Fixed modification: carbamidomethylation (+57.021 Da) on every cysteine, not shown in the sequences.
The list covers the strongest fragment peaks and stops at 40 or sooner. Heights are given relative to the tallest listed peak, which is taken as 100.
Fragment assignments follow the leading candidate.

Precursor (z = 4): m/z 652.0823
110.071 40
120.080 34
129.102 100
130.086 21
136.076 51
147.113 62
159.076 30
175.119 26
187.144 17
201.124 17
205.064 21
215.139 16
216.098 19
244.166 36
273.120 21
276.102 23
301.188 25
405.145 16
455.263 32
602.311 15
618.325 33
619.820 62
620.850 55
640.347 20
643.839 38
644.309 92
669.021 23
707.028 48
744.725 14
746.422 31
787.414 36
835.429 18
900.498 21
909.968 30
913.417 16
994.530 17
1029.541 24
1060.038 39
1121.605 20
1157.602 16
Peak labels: y1 +K at 147.113, y2 +P at 244.166, y4 +PN at 455.263, y5 +Y at 618.325, y6 +K at 746.422, y9 +DFI at 1121.605, y15++ at 909.968, y18++ +N[+0.9840]GK at 1060.038, y18+++ at 707.028, y19+++ +L at 744.725, y22+++ +GNT at 835.429, b2 +TG at 159.076, b3 +N at 273.120, y1-H2O at 129.102, y1-NH3 at 130.086, int. TL-CO at 187.144, int. TL at 215.139, int. NT at 216.098, H immonium at 110.071, F immonium at 120.080, Y immonium at 136.076
Assignment: TGNTLN[+0.9840]GKGVEQHFDFIKYPNPK [probable, 95%]
PTMs: deamidation on N6; Calculated monoisotopic mass: 2604.2973 Da; Explained intensity: 56%; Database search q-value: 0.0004; Observed mass: 2604.300 Da; Residues whose order the peaks leave open: N6-K8, G9-F14, D15-I17, P20-N21

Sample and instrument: Sample species: Prevotella intermedia ATCC 25611 = DSM 20706. Conditions of this sample: strain: ATCC 25611; medium: brain-heart infusion and tryptic soy broth with hemin, vitamin K and cysteine; time: 24 h growth. The proteins were cleaved with trypsin. The measurements were made on Orbitrap Fusion Lumos.